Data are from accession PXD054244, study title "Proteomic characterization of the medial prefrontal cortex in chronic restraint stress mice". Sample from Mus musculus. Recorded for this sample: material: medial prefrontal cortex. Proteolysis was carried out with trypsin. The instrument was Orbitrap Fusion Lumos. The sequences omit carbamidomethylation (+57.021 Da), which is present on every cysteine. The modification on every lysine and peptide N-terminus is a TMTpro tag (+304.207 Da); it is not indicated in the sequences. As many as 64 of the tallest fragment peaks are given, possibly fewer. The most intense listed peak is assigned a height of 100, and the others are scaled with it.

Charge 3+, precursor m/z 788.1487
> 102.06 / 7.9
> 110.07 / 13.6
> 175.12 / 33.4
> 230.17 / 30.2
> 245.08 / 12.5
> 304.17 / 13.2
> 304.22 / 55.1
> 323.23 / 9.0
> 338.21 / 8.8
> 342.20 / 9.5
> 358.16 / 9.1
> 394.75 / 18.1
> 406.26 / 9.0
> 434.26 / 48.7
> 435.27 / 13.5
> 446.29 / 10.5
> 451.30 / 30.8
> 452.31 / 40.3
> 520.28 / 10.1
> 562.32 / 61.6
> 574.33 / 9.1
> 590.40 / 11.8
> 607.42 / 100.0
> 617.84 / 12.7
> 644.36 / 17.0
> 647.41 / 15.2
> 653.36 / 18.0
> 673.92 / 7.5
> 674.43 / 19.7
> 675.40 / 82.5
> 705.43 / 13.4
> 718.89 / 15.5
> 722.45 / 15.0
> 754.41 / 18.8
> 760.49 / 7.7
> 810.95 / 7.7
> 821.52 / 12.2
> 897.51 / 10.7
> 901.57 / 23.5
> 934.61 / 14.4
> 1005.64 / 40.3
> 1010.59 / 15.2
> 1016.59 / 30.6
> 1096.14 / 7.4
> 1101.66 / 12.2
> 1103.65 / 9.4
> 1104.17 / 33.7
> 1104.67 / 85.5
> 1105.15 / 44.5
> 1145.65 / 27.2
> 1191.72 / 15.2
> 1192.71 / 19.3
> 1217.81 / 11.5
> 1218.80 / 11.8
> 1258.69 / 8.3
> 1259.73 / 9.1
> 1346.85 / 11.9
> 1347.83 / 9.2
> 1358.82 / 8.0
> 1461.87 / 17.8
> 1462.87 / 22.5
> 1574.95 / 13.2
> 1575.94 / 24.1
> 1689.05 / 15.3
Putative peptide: EQLLLDELVALVDKR
Certainty: confident, 99%
Molecular formula: C94[13C]14H186N22[15N]4O31
Calculated monoisotopic mass: 2361.4128 Da
Error: +4.8 ppm
Matched intensity: 53%
From protein: EH domain-binding protein 1 (Ehbp1, Q69ZW3)
Protein positions: 1175-1189
Organism: Mus musculus
Stretches of unproven order: L8-V9
What each peak is:
102.06,imm. E
175.12,y1
245.08,internal-DE
304.22,y2 2+
342.20,internal-LLD
358.16,internal-LDE
406.26,a1
434.26,b1
562.32,b2
590.40,y2-NH3
607.42,y2
647.41,a3
673.92,y9 2+
675.40,b3
705.43,y3-NH3
722.45,y3
760.49,internal-LVDK
821.52,y4
901.57,b5
934.61,y5
1005.64,y6
1016.59,b6
1145.65,b7
1217.81,y8
1346.85,y9
1461.87,y10
1462.87,y10 isotope
1574.95,y11